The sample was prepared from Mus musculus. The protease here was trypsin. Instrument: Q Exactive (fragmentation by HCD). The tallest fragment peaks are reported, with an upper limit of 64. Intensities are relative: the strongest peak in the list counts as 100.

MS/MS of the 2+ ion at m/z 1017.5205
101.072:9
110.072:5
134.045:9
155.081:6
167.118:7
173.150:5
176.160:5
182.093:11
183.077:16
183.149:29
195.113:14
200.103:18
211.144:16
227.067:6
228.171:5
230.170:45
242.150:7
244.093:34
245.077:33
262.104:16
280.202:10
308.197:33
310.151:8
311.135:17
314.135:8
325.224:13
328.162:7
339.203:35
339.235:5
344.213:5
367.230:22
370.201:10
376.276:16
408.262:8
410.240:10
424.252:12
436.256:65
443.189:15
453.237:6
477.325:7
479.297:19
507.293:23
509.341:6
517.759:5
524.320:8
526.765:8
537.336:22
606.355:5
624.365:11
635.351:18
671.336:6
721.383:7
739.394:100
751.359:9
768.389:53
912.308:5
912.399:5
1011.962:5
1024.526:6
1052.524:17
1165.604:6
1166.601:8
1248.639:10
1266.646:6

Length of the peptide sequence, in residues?
17 residues.

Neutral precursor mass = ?
Evaluating 2 × (m/z − 1.00728) gives 2033.026 Da.

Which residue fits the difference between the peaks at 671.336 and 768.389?
The observed gap, 97.053, agrees with the residue mass of proline (P), 97.053.

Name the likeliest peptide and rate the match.
1. [+229.1629]-HGLSDPSEITPPIQAQD	99%

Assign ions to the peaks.
101.072 is Imm-Q | 110.072 is Imm-H | 134.045 is y1 | 167.118 is internal PP-28 | 183.149 is internal PI-28 | 195.113 is internal PP | 200.103 is internal QA | 211.144 is internal PI | 230.170 is whole tag | 242.150 is internal IQ | 244.093 is y2-18 | 245.077 is y2-17 | 262.104 is y2 | 308.197 is internal PPI | 314.135 is internal PSE | 328.162 is internal QAQ | 339.203 is internal PIQ | 339.235 is a1 | 367.230 is b1 | 410.240 is internal PIQA | 424.252 is b2 | 436.256 is internal PPIQ | 443.189 is y4-18 | 507.293 is internal PPIQA | 509.341 is a3 | 517.759 is b8-18^2+ | 526.765 is b8^2+ | 537.336 is b3 | 606.355 is b4-18 | 624.365 is b4 | 635.351 is internal PPIQAQ | 671.336 is y6 | 721.383 is b5-18 | 739.394 is b5 | 751.359 is y7-17 | 768.389 is y7 | 1024.526 is a8 | 1052.524 is b8 | 1165.604 is b9 | 1166.601 is b9 13C | 1248.639 is b10-18 | 1266.646 is b10

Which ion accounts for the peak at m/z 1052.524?
m/z 1052.524 = b8; the first 8 residues (HGLSDPSE), charge 1+.

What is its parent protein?
Myomesin 2 (Myom2, Q14BI5), residues 591 to 607.